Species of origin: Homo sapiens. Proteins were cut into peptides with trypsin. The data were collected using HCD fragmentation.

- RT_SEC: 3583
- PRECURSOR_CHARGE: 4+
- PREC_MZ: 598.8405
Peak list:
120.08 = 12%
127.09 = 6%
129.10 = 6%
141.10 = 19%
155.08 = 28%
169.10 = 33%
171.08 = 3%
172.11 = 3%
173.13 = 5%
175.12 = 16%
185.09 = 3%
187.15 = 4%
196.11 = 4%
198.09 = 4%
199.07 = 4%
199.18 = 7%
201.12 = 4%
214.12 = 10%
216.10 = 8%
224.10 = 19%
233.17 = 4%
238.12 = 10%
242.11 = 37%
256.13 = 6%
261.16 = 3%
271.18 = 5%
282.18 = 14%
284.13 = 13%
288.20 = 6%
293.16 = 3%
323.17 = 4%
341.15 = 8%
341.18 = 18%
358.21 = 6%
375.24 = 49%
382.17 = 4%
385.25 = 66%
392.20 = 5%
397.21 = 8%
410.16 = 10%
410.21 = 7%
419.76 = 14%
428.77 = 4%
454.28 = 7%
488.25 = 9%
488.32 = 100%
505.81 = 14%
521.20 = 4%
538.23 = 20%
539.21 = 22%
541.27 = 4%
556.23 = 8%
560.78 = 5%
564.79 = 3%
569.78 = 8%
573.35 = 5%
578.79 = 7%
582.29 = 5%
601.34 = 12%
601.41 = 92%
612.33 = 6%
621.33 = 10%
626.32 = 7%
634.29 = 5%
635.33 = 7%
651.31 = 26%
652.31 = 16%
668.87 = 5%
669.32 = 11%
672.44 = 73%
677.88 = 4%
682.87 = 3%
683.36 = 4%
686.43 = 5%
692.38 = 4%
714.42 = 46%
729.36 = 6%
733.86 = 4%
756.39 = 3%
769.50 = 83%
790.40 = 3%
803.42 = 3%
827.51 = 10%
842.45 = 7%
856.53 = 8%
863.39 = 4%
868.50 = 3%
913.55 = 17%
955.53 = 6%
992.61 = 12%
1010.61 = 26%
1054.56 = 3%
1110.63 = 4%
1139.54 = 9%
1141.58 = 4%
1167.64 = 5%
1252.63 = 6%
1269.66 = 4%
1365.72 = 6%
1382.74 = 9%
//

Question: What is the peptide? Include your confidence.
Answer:
#1 QSGPGELPDKFIIPGSPAIISIR (firm)

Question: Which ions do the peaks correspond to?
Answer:
mz,ion
175.12,y1
288.20,y2
375.24,y3
488.32,y4
601.41,y5
672.44,y6
769.50,y7
385.25,y7 2+
856.53,y8
428.77,y8 2+
913.55,y9
1010.61,y10
505.81,y10 2+
216.10,b2
578.79,b11 2+
1269.66,b12
635.33,b12 2+
1382.74,b13
271.18,y2-NH3
358.21,y3-NH3
419.76,y8-H2O 2+
198.09,b2-H2O
199.07,b2-NH3
538.23,b6-H2O
539.21,b6-NH3
651.31,b7-H2O
863.39,b9-H2O
1139.54,b11-NH3
569.78,b11-H2O 2+
1252.63,b12-NH3
626.32,b12-H2O 2+
1365.72,b13-NH3
682.87,b13-H2O 2+
683.36,b13-NH3 2+
803.42,b16-H2O 2+
127.09,int. GP-CO
141.10,int. PA-CO
155.08,int. GP
169.10,int. PA
173.13,int. IS-CO
185.09,int. SP
201.12,int. IS
224.10,int. SGP-H2O
233.17,int. FI-CO
238.12,int. SPA-H2O
242.11,int. SGP
256.13,int. SPA
261.16,int. FI
282.18,int. PAI
284.13,int. PGE
341.15,int. GPGE
341.18,int. PDK
397.21,int. PGEL
410.21,int. PGSPA
488.25,int. PDKF
601.34,int. PDKFI
714.42,int. PDKFII
120.08,imm(F)

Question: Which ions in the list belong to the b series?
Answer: b2, b11, b12 and b13.

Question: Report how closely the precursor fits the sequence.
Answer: The expected m/z is 598.8363, making the error +7.0 ppm.

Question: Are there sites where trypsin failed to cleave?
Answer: The count is 1, after K10.